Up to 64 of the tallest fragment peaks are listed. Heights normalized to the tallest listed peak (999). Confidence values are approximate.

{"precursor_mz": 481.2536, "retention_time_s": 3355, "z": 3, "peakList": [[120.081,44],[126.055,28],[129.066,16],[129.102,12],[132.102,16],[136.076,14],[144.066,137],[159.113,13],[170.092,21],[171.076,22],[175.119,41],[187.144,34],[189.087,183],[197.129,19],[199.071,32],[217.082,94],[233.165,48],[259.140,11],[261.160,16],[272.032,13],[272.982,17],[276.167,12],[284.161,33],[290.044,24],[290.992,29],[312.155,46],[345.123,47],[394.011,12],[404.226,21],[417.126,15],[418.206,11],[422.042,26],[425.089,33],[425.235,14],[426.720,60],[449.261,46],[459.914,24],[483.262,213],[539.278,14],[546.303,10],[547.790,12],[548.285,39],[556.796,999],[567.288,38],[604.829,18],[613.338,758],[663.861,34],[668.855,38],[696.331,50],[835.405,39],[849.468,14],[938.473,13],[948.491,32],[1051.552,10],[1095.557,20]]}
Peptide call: DTIFLREYQTR [99%]
Modifications: none
Matched intensity: 80%
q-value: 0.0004
Measured neutral mass: 1440.739 Da
Residues whose order the peaks leave open: none
Assignments:
- y8++, 556.796
- y9++, 613.338
- y7++, 483.262
- a2, 189.087
- b2, 217.082
- y6++, 426.720
- y5, 696.331
- int. IF-CO, 233.165
- b3-H2O, 312.155
- imm F, 120.081
- y1, 175.119
- y6-NH3, 835.405
- y8-NH3++, 548.285
- y4, 567.288
- y10++, 663.861
- y7-NH3, 948.491
- b2-H2O, 199.071
- y3, 404.226
- y8-NH3, 1095.557
- y9-NH3++, 604.829
- int. IF, 261.160
- imm Y, 136.076
- y2, 276.167
- y8-H2O++, 547.790
- y6-NH3++, 418.206
- y2-NH3, 259.140
- int. FLRE, 546.303

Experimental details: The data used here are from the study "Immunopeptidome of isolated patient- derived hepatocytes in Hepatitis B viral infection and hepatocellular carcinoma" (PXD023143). In terms of species, the sample is from Homo sapiens. Conditions of this sample: extract: HLA-I bound peptides (immunoprecipitation). The samples were not digested with a protease. MS instrument: Orbitrap Fusion Lumos | fragmentation: HCD.